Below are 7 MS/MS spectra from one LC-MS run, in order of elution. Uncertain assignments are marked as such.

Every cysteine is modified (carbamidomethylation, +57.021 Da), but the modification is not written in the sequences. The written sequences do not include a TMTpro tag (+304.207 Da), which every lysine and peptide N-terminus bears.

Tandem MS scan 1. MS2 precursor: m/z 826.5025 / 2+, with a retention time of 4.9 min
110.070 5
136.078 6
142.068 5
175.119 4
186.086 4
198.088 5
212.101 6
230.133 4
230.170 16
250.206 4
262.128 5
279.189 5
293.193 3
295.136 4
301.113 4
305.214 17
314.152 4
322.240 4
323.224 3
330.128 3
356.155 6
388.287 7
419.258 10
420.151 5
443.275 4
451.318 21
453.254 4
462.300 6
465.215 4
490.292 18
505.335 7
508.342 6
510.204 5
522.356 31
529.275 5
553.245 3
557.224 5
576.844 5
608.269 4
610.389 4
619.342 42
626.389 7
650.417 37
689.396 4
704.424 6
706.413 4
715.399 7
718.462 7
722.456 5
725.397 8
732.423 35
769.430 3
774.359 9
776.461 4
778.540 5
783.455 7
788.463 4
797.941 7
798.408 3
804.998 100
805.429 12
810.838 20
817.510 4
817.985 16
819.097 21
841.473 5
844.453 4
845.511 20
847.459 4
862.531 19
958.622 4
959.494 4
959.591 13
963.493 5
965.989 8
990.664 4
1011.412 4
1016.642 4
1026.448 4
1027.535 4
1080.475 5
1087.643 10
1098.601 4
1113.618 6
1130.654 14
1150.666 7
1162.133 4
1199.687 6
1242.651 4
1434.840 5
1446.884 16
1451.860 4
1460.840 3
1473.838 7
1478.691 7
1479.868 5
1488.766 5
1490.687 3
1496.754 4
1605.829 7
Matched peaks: 305.21 [tag ion], 419.26 [b1], 451.32 [y1], 462.30 [a2], 490.29 [b2], 505.34 [y2-NH3], 522.36 [y2], 619.34 [b3], 704.42 [a4], 715.40 [b4-NH3], 732.42 [b4], 817.51 [parent-H2O++], 817.99 [parent-NH3++], 845.51 [b5], 1016.64 [y6-NH3], 1113.62 [b7-NH3], 1130.65 [b7]
Proposed peptide: NAELLRQ(deam)AK
Conf.: probable, 90%
Mods: deamidation on Q7
Mass error: -0.6 ppm
Protein: Glial fibrillary acidic protein (GFAP, P14136)

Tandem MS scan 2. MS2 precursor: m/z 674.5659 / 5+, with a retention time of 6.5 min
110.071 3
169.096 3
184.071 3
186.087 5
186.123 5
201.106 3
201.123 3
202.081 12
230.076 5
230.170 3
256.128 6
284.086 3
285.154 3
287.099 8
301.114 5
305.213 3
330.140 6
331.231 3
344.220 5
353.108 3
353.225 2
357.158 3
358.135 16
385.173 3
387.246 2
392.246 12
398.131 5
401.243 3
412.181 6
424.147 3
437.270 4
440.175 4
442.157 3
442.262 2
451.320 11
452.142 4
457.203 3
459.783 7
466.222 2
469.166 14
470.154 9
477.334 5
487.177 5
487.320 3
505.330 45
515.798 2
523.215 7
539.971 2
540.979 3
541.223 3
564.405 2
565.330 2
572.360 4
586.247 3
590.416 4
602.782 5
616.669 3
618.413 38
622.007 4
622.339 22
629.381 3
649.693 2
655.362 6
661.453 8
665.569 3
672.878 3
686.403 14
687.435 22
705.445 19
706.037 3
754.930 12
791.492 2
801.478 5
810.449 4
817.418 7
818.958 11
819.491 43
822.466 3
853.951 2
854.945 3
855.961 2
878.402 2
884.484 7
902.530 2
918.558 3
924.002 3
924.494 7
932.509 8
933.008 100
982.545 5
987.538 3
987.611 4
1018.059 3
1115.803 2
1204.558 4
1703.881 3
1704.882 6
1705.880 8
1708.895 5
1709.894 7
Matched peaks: 110.07 [imm. H], 184.07 [int SN-H2O], 186.09 [int NA], 201.12 [int LS], 202.08 [int SN], 230.08 [int DN], 285.15 [int NAV], 287.10 [int GDN], 301.11 [int DNA], 305.21 [tag ion], 331.23 [y3++], 357.16 [int PMQ], 358.14 [int GDNA], 392.25 [b1], 437.27 [y5-NH3++], 451.32 [y1], 477.33 [a2], 487.32 [b2-H2O], 505.33 [b2], 564.41 [y2], 572.36 [y7++], 590.42 [a3], 618.41 [b3], 622.34 [y13+++], 629.38 [y8++], 655.36 [y14+++], 661.45 [y3], 686.40 [y9++], 687.44 [b4-H2O], 705.45 [b4], 754.93 [y10++], 791.49 [a5], 801.48 [b5-H2O], 810.45 [y11-NH3++], 817.42 [y19+++], 818.96 [y11++], 819.49 [b5], 884.48 [y12++], 918.56 [b6], 924.00 [y13-H2O++], 924.49 [y13-NH3++], 933.01 [y13++], 982.55 [y14++], 987.61 [y6], 1018.06 [y15++]
Proposed peptide: SLLSNVEGDNAVPMQHNNRPTQPLK as its M+1 isotope
Conf.: secure, 99%
Mods: only the fixed ones
Protein: Carbonic anhydrase 1 (CA1, P00915)

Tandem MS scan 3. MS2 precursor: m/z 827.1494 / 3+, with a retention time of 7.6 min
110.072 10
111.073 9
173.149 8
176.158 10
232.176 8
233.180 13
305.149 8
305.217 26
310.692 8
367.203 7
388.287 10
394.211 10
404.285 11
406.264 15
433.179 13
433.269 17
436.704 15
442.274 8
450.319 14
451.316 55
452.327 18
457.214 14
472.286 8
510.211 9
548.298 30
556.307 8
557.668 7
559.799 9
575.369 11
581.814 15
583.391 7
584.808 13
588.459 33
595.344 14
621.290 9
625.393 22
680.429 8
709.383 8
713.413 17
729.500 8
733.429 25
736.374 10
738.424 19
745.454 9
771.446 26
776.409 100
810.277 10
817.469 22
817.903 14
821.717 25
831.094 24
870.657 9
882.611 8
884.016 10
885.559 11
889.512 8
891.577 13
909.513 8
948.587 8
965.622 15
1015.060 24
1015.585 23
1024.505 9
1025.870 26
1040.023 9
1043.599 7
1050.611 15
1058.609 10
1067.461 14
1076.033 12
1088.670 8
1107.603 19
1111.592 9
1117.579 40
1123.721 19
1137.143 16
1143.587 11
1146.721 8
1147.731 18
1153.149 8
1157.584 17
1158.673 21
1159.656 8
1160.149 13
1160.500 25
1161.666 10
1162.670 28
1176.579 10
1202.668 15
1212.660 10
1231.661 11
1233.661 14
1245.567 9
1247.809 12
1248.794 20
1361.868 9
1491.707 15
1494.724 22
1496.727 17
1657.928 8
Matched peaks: 433.27 [b1], 451.32 [y1], 548.30 [b2], 776.41 [b4], 889.51 [b5], 1015.06 [y12-NH3++], 1117.58 [b7], 1147.73 [y4], 1212.66 [b8-H2O], 1248.79 [y5], 1361.87 [y6]
Proposed peptide: QDLDINNITTYKK as its M+1 isotope
Conf.: secure, 99%
Mods: only the fixed ones
Protein: Calbindin (CALB1, P05937)

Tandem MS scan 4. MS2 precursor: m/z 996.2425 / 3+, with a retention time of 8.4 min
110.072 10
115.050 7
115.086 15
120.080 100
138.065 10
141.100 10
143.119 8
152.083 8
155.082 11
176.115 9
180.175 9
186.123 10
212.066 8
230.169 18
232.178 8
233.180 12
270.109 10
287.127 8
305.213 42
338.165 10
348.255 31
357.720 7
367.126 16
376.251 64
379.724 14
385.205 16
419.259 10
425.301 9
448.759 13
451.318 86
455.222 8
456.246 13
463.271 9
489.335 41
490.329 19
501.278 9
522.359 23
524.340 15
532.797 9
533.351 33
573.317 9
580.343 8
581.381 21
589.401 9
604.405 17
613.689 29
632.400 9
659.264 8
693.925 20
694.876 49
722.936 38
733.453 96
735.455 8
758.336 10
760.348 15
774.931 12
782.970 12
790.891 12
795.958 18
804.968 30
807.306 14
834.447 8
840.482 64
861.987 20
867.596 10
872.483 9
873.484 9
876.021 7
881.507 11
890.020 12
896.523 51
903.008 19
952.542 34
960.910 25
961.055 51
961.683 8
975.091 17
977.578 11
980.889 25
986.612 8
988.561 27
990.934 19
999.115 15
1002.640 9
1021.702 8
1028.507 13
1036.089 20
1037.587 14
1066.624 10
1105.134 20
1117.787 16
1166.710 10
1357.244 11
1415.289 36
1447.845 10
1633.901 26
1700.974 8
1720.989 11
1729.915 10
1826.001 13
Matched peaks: 305.21 [tag ion], 348.26 [a1], 376.25 [b1], 385.21 [int DVVA], 448.76 [y5++], 451.32 [y1], 522.36 [y2], 524.34 [b4-NH3++], 581.38 [b5++], 604.41 [a3], 632.40 [b3], 659.26 [int PPEGYD], 722.94 [b8++], 733.45 [y4], 795.96 [b9-NH3++], 861.99 [b10++], 896.52 [y5], 903.01 [b11-NH3++], 952.54 [b12-NH3++], 961.06 [b12++], 1037.59 [b14-NH3++], 1066.62 [y7], 1826.00 [y14]
Proposed peptide: AR(cit)VKPPEGYDVVAVYPNAK
Conf.: favoured, 80%

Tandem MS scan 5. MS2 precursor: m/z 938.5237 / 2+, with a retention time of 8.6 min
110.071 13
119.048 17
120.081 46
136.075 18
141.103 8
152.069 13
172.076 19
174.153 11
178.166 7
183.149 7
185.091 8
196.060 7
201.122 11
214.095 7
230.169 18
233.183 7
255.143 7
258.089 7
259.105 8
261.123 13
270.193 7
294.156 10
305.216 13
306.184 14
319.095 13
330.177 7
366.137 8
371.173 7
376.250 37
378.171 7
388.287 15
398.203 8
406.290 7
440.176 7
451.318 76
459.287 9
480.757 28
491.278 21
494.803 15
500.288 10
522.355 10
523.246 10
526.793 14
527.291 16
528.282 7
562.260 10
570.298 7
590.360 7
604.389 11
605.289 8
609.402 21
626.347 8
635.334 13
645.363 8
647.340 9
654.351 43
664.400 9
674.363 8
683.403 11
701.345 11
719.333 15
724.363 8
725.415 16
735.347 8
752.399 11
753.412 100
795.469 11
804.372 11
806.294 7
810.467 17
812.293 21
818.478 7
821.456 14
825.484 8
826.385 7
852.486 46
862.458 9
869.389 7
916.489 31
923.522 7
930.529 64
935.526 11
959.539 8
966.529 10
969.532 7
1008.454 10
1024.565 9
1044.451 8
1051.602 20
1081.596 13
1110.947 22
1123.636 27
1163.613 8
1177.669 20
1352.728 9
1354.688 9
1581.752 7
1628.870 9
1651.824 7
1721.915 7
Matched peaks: 136.08 [imm. Y], 305.22 [tag ion], 376.25 [b1], 451.32 [y1], 491.28 [b2], 522.36 [y2], 626.35 [a3], 654.35 [b3], 725.42 [a4], 753.41 [b4], 795.47 [y4], 852.49 [b5], 923.52 [y6], 935.53 [b6-H2O], 1024.57 [y7], 1081.60 [b8], 1123.64 [y8], 1354.69 [b10]
Proposed peptide: ADYVVTGAWSAK
Conf.: secure, 99%
Mods: only the fixed ones
Mass error: -3.1 ppm
Protein: Phosphoserine aminotransferase (PSAT1, Q9Y617)
Specificity: one end was not made by the enzyme

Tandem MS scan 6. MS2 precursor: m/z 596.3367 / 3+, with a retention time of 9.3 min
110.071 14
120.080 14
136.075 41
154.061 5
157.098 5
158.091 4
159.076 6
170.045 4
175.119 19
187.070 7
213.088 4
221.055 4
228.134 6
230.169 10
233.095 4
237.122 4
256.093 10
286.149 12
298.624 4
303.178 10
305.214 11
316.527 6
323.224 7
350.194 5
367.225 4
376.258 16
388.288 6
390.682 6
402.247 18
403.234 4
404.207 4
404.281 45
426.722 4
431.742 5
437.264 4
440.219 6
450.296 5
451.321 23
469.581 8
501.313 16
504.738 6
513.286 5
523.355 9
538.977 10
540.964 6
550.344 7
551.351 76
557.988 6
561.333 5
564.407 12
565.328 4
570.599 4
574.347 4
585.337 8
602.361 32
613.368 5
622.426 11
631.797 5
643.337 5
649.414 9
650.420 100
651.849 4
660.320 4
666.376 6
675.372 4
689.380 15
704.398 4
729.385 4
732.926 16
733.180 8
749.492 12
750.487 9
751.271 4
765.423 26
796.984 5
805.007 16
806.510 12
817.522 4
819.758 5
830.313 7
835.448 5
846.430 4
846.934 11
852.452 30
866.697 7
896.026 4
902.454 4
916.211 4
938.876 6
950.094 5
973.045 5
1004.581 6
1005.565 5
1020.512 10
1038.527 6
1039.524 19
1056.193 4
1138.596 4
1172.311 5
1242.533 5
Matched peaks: 120.08 [imm. F], 136.08 [imm. Y], 157.10 [int VG], 158.09 [y1-NH3], 159.08 [int GE-CO], 175.12 [y1], 187.07 [int GE], 228.13 [int VQ], 286.15 [y2-NH3], 303.18 [y2], 305.21 [tag ion], 402.25 [y3], 403.23 [int FVVG], 404.28 [b1], 501.31 [y4], 523.36 [a2], 551.35 [b2], 585.34 [y5-NH3], 602.36 [y5], 622.43 [a3], 650.42 [b3], 749.49 [b4], 765.42 [y6], 806.51 [b5], 852.45 [y7], 1004.58 [b7-H2O], 1020.51 [y9-H2O], 1038.53 [y9]
Proposed peptide: VFVVGESYTVVQR
Conf.: secure, 99%
Mods: only the fixed ones
Mass error: -3.7 ppm
Protein: Inositol-tetrakisphosphate 1-kinase (ITPK1, Q13572)

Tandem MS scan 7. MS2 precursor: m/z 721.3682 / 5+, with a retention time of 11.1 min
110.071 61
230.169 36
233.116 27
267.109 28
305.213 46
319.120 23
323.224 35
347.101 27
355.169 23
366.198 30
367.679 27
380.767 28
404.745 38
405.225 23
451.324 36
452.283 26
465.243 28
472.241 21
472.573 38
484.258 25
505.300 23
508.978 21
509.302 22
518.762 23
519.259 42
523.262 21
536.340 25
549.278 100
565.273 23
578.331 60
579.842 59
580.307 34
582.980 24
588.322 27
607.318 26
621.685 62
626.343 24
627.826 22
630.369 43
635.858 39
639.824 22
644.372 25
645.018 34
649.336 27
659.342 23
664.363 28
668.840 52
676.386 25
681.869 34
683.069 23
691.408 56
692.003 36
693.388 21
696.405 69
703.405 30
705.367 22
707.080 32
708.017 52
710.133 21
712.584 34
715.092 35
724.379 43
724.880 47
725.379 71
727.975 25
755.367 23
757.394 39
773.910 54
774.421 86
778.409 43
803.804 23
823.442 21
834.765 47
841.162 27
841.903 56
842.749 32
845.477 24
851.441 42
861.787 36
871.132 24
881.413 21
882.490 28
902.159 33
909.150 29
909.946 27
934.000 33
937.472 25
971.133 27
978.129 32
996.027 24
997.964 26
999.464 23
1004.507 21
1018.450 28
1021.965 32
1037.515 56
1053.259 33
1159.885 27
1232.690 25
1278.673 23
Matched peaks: 305.21 [tag ion], 451.32 [y1], 465.24 [b1], 578.33 [b2], 579.84 [y4++], 635.86 [y5-NH3++], 644.37 [y5++], 691.41 [b3], 724.38 [y6++], 724.88 [y6++ 13C], 725.38 [y6++ 13C2], 773.91 [y7++], 823.44 [y8++], 851.44 [b4], 1037.52 [b6], 1278.67 [b8]
Proposed peptide: CILCGEQLGMLGSACVVCEDCKK as its M+3 isotope
Conf.: secure, 98%
Mods: only the fixed ones
Protein: Rabphilin-3A (RPH3A, Q9Y2J0)

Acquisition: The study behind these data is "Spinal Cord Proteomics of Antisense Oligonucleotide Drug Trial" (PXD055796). The sample was prepared from Homo sapiens. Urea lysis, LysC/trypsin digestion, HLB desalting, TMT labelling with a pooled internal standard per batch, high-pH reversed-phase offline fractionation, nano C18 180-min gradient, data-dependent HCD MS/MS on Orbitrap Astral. Recorded for this sample: run type: fraction series; material: spinal cord tissue; extract: high-pH reversed-phase peptide fraction; fraction: 06. Digested with trypsin. The instrument was Orbitrap Astral, and the fragmentation method was HCD.